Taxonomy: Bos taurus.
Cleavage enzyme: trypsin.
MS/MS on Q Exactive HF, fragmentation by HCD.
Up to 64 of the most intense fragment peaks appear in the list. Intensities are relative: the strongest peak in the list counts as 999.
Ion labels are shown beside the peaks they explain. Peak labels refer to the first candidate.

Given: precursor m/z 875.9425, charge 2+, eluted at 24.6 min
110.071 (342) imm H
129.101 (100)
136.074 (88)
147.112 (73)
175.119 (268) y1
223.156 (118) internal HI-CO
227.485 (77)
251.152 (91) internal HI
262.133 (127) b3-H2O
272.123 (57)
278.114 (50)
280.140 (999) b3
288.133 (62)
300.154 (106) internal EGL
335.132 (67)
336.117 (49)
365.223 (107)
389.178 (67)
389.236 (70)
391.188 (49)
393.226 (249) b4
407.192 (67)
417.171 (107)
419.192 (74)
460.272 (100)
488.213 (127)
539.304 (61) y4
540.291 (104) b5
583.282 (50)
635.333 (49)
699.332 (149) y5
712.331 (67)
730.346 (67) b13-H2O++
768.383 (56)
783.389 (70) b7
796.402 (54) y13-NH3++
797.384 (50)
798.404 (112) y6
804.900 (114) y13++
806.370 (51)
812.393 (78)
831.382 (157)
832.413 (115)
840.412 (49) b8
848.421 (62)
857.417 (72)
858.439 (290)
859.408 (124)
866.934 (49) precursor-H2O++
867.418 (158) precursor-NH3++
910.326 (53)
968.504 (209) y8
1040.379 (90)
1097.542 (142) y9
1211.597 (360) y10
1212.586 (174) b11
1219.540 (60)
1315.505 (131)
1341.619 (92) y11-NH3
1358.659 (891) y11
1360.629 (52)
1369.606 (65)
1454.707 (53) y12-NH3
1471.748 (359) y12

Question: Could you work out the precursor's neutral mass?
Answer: With 1.00728 as the proton mass, (m/z − 1.00728) × 2 = 1749.870 Da.

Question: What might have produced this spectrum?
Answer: AAHIFNEGLVC(cam)HQVR (confidence 0.99)

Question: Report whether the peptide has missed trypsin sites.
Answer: None present.

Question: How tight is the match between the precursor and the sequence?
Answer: Theory gives m/z 875.9439; the error is then -1.6 ppm.

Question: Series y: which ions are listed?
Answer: y1, y4, y5, y6, y8, y9, y10, y11, y12 and y13.